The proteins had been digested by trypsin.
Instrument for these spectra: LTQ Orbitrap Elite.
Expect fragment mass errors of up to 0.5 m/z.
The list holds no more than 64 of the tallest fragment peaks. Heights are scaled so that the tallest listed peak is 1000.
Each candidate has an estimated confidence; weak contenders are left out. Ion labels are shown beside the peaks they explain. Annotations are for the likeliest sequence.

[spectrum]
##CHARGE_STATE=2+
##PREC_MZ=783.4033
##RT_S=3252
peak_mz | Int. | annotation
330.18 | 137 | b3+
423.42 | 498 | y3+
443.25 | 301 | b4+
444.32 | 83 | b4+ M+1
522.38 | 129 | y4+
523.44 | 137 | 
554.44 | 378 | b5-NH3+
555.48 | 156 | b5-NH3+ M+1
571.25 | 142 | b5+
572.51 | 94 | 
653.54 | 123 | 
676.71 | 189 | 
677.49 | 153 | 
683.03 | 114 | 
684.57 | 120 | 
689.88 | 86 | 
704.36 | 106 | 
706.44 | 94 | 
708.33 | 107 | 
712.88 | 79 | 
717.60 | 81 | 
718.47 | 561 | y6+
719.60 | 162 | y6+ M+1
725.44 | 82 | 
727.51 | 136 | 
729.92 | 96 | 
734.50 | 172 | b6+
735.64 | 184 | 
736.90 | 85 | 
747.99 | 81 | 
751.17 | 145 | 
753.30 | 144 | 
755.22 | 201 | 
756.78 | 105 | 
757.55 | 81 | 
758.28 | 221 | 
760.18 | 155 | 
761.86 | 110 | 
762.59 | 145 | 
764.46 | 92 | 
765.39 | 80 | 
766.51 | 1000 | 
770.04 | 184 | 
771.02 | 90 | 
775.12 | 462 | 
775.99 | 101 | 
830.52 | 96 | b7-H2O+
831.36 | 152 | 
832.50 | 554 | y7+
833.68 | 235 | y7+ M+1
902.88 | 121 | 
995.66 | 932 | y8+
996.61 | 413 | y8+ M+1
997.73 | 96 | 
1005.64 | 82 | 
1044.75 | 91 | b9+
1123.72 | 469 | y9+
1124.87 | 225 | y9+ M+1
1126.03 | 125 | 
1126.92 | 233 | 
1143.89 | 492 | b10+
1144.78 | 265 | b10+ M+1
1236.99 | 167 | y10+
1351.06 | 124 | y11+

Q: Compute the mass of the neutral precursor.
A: A neutral mass of 1564.792 Da follows from (m/z − 1.00728) × 2.

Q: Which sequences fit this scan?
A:
- TNNLQYNPVVFEK (confidence 0.99)

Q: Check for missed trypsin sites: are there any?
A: Zero missed sites.

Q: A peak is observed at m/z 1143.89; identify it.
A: The peak at m/z 1143.89 is b10+: the first 10 residues (TNNLQYNPVV), charge 1+.

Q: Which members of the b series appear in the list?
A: b3, b4, b5, b6, b9 and b10.